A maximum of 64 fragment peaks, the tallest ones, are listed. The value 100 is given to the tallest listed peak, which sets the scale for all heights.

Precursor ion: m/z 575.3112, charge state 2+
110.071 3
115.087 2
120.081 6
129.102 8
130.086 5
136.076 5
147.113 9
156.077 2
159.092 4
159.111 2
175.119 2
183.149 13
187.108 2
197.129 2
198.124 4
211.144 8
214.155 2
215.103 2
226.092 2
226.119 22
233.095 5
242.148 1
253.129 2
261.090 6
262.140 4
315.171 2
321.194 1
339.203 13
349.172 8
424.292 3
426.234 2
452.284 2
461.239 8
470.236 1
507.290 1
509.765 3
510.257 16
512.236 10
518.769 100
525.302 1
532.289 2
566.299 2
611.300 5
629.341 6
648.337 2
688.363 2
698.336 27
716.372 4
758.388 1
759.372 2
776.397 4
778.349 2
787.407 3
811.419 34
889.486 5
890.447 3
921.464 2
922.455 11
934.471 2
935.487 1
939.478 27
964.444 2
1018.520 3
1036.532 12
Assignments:
147.113  y1 +K
262.140  y2 +D
349.172  y3 +S
512.236  y4 +Y
611.300  y5 +V
698.336  y6 +S
811.419  y7 +I
939.478  y8 +Q
1036.532  y9 +P
518.769  y9(2+)
211.144  b2 +LP
339.203  b3 +Q
452.284  b4 +I
129.102  y1-H2O
130.086  y1-NH3
921.464  y8-H2O
922.455  y8-NH3
461.239  y8-H2O(2+)
1018.520  y9-H2O
509.765  y9-H2O(2+)
510.257  y9-NH3(2+)
321.194  b3-H2O
183.149  a2
424.292  a4
159.111  int SV-CO
187.108  int SV
198.124  int PQ-CO
214.155  int QI-CO
226.119  int PQ
242.148  int QI
426.234  int PQIS
525.302  int PQISV
688.363  int PQISVY
136.076  immonium Y
Suggested sequence: LPQISVYSDK (confident)
Mods: none
Chemical formula: C52H84N12O17
Theoretical neutral mass: 1148.6077 Da
Mass error: +0.1 ppm
Cleavages seen: 9 of 9
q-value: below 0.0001
Observed mass: 1148.608 Da
Likely co-fragmented peptide: VDFASPPYPR (2+, m/z 574.79): y1 175.119, b2 215.103, y4 532.289, y5 629.341, y6 716.372, y7 787.407

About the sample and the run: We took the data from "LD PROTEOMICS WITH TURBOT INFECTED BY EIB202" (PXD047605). The sample derives from Scophthalmus maximus. Experimental condition: material: liver lipid droplets; time: 48 hours post-injection; treatment: PBS injection (control). Digestion: trypsin. Spectra were recorded on Q Exactive HF using HCD fragmentation.